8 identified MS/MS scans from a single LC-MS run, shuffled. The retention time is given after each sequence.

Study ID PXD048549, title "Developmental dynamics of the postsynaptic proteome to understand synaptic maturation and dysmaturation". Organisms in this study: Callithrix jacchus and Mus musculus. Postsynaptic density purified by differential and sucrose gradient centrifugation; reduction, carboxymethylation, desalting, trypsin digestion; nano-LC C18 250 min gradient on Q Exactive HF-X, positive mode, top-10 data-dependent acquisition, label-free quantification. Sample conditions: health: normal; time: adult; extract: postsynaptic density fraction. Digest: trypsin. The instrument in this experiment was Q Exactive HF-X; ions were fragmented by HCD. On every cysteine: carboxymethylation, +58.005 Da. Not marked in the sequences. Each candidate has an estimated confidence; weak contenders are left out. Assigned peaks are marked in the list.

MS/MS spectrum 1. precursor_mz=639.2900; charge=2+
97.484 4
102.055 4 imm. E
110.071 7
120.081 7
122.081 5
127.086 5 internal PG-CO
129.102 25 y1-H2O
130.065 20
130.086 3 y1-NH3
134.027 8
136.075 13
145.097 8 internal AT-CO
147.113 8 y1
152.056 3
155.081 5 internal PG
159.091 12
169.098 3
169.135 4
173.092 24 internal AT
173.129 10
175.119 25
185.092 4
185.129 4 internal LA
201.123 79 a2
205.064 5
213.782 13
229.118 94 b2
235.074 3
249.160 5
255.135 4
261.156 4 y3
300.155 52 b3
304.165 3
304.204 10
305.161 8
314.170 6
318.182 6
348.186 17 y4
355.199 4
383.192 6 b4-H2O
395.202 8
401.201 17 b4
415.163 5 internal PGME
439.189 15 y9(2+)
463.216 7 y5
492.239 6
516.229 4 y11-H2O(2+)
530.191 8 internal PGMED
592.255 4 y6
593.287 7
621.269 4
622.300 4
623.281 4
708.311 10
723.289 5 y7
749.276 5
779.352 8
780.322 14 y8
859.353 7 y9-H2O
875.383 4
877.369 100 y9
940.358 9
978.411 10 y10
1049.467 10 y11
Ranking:
* DLATPGMEDSGGK - 0.99
RT: 122.5 min

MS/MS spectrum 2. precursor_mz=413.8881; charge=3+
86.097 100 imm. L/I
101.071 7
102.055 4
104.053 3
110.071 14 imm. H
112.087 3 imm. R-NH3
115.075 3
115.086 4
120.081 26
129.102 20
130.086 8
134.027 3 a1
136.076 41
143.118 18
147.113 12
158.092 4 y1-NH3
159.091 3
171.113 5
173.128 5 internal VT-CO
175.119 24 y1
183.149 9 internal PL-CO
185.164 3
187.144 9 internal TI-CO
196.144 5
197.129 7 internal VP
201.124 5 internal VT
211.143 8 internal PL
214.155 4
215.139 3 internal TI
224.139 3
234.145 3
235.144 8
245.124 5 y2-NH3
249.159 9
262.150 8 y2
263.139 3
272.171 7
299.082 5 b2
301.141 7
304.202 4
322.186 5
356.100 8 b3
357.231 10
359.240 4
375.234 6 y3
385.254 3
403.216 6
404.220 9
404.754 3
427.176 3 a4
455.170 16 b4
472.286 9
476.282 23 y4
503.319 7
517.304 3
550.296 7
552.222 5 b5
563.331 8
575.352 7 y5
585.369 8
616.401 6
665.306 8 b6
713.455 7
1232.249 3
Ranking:
* CHGVPLVTISR - 0.99
RT: 172.1 min

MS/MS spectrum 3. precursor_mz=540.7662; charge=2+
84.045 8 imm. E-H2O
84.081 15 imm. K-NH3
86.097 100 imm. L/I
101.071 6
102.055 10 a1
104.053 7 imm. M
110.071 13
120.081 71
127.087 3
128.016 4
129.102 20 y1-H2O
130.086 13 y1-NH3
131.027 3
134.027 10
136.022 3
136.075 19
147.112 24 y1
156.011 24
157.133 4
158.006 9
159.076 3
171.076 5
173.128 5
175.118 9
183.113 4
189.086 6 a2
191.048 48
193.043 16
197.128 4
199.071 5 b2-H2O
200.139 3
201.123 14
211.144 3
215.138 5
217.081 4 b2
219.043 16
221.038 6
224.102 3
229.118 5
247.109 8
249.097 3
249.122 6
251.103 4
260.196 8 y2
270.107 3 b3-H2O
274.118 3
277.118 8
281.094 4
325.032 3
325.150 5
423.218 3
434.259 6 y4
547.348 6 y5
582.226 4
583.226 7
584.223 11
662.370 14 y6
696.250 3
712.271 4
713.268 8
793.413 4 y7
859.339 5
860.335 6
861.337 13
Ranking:
* ESAMDLSSLK - 0.99
RT: 169.3 min

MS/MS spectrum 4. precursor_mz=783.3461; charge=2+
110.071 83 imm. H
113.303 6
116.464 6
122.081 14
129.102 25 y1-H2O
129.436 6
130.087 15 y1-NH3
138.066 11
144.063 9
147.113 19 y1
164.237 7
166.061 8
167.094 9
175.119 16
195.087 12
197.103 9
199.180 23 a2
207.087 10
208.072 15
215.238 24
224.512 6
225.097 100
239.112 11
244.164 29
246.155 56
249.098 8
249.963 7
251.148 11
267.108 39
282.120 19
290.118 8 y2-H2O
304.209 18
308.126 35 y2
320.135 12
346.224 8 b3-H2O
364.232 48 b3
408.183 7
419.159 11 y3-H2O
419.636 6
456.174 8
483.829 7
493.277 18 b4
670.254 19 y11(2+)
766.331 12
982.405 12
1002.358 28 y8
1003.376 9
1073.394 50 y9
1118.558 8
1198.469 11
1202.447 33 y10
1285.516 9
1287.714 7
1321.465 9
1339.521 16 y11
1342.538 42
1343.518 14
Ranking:
* IIHEAGYSEEECK - 0.99
RT: 76.2 min

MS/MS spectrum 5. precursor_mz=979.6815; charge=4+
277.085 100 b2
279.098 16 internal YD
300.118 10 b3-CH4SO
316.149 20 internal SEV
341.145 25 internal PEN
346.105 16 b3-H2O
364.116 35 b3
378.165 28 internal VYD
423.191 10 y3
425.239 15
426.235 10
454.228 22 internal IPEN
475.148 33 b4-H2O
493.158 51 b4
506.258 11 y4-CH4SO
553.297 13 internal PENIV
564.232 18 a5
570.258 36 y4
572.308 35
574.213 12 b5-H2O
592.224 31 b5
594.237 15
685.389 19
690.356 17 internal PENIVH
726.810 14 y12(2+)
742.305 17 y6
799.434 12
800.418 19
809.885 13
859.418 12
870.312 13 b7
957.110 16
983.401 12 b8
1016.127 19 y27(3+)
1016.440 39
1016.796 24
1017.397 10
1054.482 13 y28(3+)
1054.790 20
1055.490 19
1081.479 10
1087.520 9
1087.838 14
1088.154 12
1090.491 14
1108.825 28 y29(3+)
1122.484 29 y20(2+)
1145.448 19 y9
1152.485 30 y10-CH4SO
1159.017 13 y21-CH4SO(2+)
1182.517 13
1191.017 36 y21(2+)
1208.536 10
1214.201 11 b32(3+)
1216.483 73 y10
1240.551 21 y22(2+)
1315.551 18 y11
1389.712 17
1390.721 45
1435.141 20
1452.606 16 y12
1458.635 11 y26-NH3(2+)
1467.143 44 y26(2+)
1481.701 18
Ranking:
* M[Oxidation]ESEVYDIPENIVHGSGSQLFDHVAECLGDFM[Oxidation]EK - 0.99
RT: 226.2 min

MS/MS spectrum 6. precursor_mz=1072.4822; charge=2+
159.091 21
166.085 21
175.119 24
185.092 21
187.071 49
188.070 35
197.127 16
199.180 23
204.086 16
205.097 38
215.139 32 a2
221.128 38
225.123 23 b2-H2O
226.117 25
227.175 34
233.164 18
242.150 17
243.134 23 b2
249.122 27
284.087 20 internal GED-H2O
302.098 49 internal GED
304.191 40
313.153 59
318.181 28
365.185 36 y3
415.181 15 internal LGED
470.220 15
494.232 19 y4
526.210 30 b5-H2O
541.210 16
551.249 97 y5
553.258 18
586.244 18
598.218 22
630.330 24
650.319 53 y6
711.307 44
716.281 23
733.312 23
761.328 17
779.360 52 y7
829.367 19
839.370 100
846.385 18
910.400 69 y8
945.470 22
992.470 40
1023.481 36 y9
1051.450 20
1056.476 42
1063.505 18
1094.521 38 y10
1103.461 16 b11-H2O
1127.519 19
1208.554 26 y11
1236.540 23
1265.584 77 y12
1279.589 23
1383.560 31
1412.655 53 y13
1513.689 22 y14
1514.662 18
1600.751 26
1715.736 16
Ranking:
* ELGEDSTFGNALMEVGESMK - 0.99
RT: 224.3 min

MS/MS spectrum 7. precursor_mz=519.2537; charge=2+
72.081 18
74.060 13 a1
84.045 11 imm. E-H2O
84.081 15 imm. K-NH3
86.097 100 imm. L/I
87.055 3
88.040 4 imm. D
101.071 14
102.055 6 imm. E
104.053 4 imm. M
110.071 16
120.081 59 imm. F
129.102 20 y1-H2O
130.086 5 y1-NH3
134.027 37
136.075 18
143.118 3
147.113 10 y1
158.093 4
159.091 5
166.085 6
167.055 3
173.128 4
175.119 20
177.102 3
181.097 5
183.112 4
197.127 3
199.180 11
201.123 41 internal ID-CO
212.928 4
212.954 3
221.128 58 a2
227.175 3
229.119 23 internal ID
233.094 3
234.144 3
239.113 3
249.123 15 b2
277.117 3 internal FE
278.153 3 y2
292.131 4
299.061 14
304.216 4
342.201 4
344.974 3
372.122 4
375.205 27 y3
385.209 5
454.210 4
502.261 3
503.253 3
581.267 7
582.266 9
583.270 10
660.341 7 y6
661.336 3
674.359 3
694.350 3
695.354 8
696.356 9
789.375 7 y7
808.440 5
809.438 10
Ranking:
* TFEGIDPMK - 0.99
RT: 177.7 min

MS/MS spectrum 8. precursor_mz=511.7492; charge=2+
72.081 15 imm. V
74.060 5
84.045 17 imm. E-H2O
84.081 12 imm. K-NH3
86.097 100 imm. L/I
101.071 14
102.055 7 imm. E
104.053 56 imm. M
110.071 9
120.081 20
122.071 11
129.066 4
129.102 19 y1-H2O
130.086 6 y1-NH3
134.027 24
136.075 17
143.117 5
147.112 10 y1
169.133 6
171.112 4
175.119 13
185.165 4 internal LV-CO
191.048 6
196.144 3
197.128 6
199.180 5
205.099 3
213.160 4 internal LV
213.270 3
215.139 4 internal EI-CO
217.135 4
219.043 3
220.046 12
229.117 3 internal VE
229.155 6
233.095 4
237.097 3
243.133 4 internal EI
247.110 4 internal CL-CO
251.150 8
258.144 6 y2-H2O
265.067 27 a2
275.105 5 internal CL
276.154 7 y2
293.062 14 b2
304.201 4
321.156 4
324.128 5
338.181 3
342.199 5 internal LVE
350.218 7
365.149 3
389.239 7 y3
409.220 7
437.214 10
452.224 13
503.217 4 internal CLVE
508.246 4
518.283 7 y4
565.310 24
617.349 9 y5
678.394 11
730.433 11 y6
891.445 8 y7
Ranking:
* MCLVEIEK - 0.99
RT: 184.0 min